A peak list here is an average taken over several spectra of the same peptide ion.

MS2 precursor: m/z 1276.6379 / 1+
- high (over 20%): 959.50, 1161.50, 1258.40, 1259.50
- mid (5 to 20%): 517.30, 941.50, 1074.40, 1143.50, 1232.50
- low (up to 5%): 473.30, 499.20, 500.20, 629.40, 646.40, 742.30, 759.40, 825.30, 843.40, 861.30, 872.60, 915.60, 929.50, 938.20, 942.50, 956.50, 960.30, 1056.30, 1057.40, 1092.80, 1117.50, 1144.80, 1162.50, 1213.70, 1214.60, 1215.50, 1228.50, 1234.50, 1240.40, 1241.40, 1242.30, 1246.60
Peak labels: {"y4": 517.30, "y8": 959.50, "y10 +SD": 1161.50, "b8-H2O": 843.40, "b9-H2O": 956.50, "p-H2O": 1258.40, "y10+i": 1162.50}
Sequences that fit:
- DSDSILETLQR | 0.99
Elemental formula: C52H89N15O22 | Calculated mass: 1275.6307 Da | Matched intensity: 72% | Backbone bonds with an ion: 3 of 10 | Protein: NADH dehydrogenase [ubiquinone] flavoprotein 2, mitochondrial (Ndufv2, P19234) | Position in protein: 143-153 | Stretches of unproven order: S2-D3, S4-E7, T8-R11

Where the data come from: The material is from Rattus norvegicus. Fragmentation used: CID. Fragment tolerance: 0.5 m/z.